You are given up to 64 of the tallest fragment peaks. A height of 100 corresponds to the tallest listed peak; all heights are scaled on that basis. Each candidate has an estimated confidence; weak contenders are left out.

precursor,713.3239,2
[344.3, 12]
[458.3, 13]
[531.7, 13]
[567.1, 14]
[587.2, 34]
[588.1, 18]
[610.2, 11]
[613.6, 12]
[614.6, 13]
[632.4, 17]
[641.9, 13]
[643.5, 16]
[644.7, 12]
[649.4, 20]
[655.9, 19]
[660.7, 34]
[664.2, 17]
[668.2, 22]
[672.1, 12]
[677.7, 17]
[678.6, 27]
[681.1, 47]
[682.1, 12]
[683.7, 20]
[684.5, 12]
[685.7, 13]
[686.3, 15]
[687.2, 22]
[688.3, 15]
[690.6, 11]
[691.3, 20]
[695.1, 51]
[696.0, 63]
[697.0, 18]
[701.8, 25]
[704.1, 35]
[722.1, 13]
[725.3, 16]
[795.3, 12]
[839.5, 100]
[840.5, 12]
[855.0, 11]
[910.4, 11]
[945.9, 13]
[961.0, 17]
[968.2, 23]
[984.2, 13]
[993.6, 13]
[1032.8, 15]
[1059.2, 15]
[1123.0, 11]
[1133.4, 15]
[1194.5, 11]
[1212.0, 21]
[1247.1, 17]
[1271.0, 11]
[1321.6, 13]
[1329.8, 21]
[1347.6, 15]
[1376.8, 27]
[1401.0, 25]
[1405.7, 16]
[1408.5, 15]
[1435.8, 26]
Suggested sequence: DQDVEPGAPSM(ox)GAK(+8)
Assignment confidence: 60%
Other candidates: none close
Fragment annotation:
| m/z | ion |
|---|---|
| 458.3 | b4 |
| 587.2 | b5 |
| 588.1 | b5 iso1 |
| 655.9 | y13(2+) |
| 704.1 | precursor-H2O(2+) |
| 725.3 | y8-NH3 |
| 795.3 | b8-NH3 |
| 839.5 | y9 |
| 840.5 | y9 iso1 |

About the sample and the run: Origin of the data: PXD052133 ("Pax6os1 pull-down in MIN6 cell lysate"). Sample: Mus musculus. Enzyme: trypsin. Note that the data were acquired on Orbitrap Fusion with CID fragmentation. Fragment m/z values are accurate only to about 0.5.